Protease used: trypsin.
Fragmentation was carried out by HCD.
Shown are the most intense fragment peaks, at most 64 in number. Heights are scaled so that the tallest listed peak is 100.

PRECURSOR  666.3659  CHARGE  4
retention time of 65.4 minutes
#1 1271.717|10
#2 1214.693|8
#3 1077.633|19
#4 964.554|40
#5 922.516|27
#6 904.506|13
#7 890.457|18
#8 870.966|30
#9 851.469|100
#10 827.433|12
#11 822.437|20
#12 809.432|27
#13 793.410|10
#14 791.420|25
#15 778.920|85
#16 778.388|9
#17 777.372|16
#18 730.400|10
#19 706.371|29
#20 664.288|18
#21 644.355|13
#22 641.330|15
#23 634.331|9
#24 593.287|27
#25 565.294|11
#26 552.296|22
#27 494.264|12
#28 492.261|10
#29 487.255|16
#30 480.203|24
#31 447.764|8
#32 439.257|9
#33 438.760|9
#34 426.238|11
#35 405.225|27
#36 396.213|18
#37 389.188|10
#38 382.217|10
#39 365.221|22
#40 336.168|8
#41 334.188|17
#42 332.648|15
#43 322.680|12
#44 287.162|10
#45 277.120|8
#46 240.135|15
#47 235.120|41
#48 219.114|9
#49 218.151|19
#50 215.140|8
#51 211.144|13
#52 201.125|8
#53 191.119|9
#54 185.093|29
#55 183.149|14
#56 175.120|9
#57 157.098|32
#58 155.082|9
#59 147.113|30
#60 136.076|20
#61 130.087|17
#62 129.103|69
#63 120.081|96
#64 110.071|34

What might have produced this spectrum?
EKPHVAFLPSPGMGHIIPLFEFAK, probability 90%

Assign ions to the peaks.
mz,ion
851.469,y7
120.081,immonium F
778.920,y14^2
129.103,y1-18
235.120,int PH
964.554,y8
110.071,immonium H
157.098,int PS-28
870.966,y16^2
147.113,y1
185.093,int PS
593.287,int PGMGHI
809.432,b7
405.225,int PHVA
922.516,b8
791.420,b7-18
480.203,int PGMGH
552.296,int PHVAF
365.221,y3
822.437,y15^2
1077.633,y9
218.151,y2
396.213,b7-18^2
334.188,int PHV
130.087,y1-17
487.255,int PLFE
240.135,b2-18
641.330,y5
183.149,int LP-28
904.506,b8-18
211.144,int LP
644.355,b6-18
494.264,y4
322.680,b6-18^2
426.238,y7^2
492.261,b4
730.400,y13^2
793.410,b15^2
287.162,b5-18^2
1271.717,y11
219.114,int AF
191.119,int AF-28
155.082,int PG
277.120,int FE
201.125,y2-17
1214.693,y10

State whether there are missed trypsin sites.
Count: 0.

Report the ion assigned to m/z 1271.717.
The ion at m/z 1271.717 is y11, corresponding to the last 11 residues (GHIIPLFEFAK), charge 1+.

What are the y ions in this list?
y1, y2, y3, y4, y5, y7, y8, y9, y10, y11, y13, y14, y15 and y16.

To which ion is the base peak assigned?
Ion: y7. m/z: 851.469. Corresponds to the last 7 residues (PLFEFAK), charge 1+.